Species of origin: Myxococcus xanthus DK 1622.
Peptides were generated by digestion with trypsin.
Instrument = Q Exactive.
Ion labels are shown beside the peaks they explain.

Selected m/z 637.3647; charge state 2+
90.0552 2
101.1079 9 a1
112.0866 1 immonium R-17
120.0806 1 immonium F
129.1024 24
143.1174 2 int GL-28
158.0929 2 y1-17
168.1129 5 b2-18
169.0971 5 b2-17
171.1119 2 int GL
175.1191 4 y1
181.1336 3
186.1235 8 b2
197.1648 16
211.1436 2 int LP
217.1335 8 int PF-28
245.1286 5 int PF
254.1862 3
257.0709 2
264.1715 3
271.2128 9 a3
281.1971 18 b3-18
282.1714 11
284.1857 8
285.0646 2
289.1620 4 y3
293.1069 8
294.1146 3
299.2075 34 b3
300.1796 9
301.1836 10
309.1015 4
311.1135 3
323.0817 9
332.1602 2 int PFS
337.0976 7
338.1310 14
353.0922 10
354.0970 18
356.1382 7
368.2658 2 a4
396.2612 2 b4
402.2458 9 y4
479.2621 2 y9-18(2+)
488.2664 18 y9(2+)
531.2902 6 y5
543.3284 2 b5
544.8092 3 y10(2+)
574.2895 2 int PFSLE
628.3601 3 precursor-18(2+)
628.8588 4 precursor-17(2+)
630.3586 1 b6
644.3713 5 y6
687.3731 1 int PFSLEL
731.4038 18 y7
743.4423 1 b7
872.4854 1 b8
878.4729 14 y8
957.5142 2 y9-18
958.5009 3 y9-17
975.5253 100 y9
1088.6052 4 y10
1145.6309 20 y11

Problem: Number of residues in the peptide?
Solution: Residues: 12.

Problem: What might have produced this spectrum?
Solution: KGLPFSLELGGR
Confidence: 99%